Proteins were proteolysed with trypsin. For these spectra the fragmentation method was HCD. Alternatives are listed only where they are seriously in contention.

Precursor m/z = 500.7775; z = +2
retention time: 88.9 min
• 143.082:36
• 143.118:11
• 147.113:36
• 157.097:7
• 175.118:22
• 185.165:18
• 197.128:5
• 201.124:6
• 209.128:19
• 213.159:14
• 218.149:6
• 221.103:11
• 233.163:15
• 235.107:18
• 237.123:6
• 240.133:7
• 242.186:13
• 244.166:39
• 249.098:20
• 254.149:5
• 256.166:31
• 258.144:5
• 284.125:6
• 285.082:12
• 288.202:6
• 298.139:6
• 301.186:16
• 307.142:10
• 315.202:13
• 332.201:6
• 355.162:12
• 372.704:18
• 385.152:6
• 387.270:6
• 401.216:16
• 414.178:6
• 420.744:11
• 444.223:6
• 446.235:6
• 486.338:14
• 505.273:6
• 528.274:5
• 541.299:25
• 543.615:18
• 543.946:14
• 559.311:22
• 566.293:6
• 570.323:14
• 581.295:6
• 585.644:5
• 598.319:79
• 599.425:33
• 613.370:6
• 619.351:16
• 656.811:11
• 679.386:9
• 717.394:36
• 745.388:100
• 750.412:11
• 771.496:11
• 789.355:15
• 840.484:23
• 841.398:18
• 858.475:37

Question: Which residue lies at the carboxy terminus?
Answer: Lysine (K).

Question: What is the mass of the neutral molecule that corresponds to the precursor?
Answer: The value is 999.540 Da, the product of (m/z − 1.00728) and 2.

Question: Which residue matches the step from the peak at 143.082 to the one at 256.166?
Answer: The residue mass of leucine or isoleucine (L/I) is 113.084, which matches the gap of 113.084.

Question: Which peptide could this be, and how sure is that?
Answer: (carb)-VLFGPEAPK
Confidence: 0.99

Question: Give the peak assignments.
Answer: [(745.388, "y7"), (598.319, "y6"), (244.166, "y2"), (858.475, "y8"), (147.113, "y1"), (143.082, "b1"), (256.166, "b2"), (541.299, "y5"), (315.202, "y3"), (355.162, "int GPEA"), (298.139, "int PEA"), (581.295, "y6-NH3"), (284.125, "int GPE")]

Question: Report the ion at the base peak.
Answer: You are looking at y7 at m/z 745.388, which corresponds to the last 7 residues (FGPEAPK), charge 1+.

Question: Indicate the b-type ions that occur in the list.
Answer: b1 and b2.

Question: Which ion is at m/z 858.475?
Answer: What appears at m/z 858.475 is y8, namely the last 8 residues (LFGPEAPK), charge 1+.